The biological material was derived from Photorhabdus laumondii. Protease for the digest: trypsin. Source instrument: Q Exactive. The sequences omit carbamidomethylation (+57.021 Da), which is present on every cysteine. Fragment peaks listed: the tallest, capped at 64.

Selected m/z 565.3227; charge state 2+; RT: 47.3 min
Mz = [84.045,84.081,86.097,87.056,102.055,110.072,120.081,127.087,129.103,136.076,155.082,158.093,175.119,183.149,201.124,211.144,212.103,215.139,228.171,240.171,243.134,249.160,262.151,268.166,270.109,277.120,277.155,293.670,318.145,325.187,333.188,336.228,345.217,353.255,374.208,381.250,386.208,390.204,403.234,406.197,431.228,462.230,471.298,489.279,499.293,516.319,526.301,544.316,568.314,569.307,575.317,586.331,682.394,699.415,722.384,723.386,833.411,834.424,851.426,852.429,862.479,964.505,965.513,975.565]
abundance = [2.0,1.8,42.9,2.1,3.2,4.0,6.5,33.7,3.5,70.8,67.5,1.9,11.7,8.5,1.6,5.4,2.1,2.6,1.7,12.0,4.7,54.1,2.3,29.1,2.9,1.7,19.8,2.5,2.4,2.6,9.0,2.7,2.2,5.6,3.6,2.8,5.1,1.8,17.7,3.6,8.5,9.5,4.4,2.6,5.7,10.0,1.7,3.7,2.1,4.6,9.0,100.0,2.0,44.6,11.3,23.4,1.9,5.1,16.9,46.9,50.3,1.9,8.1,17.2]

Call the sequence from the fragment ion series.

Neutral precursor mass: 1128.631 Da, from m/z 565.3227 at charge 2+.

y series read C-terminus first; origin at water plus a proton (19.018):
y1 175.119: +156.101 = R
y2 262.151: +87.032 = S
y4 489.279: +227.128 = a gap (could be A + R, or L/I + N, or Q + V, in either order)
y5 586.331: +97.052 = P
y6 699.415: +113.084 = L/I
y7 862.479: +163.064 = Y
y8 975.565: +113.086 = L/I
Beyond the last y ion, up to the whole peptide (MH+): 154.07 = a gap (could be G + P, in either order)

b ladder, read from the N-terminal end, beginning with a proton (1.007):
b2 155.082: +154.075 = a gap (could be G + P, in either order)
b3 268.166: +113.084 = L/I
b4 431.228: +163.062 = Y
b5 544.316: +113.088 = L/I

So far the sequence reads <gap 154.075>LYLP<gap 227.128>SR, with masses in place of the unread parts. Read L as L or I.

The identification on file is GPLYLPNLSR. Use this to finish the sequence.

- GP: calculated 154.074, observed 154.075
- NL: calculated 227.127, observed 227.128
Total: 1128.629 Da calculated, 1128.631 Da from the precursor.

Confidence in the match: near certain, 99%
Fragment assignments: 175.12 -> y1 | 262.15 -> y2 | 489.28 -> y4 | 586.33 -> y5 | 293.67 -> y5^2+ | 699.42 -> y6 | 862.48 -> y7 | 975.57 -> y8 | 155.08 -> b2 | 268.17 -> b3 | 431.23 -> b4 | 544.32 -> b5 | 158.09 -> y1-NH3 | 569.31 -> y5-NH3 | 682.39 -> y6-NH3 | 526.30 -> b5-H2O | 127.09 -> a2 | 240.17 -> a3 | 403.23 -> a4 | 516.32 -> a5 | 183.15 -> PL-CO internal | 201.12 -> LS internal | 211.14 -> PL internal | 212.10 -> PN internal | 325.19 -> LPN internal | 374.21 -> PLY internal | 86.10 -> imm. L/I | 87.06 -> imm. N | 136.08 -> imm. Y
Likely co-fragmented peptide: YLEFLESAR/2 at m/z 564.29, with 277.16 -> b2 | 333.19 -> y3 | 406.20 -> b3 | 462.23 -> y4 | 575.32 -> y5 | 722.38 -> y6 | 851.43 -> y7 | 964.51 -> y8